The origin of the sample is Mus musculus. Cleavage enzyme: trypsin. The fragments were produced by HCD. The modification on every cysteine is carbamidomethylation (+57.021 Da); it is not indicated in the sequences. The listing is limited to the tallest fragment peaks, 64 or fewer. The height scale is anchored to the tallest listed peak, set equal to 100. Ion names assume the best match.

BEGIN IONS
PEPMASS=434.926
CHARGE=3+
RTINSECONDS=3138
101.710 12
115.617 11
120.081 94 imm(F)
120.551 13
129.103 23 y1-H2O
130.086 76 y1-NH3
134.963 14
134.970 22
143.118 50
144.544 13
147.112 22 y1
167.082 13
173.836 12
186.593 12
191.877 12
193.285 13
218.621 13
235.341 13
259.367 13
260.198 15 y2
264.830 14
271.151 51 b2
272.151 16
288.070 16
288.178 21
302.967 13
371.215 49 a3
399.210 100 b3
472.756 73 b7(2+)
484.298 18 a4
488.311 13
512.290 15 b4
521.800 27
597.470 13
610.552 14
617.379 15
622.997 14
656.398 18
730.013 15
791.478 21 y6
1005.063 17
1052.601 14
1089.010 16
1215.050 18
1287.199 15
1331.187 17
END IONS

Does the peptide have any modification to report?
No, none.

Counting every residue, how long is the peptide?
10 residues long.

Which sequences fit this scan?
RNQLFERVLK [99%]

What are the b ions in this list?
b2, b3, b4 and b7.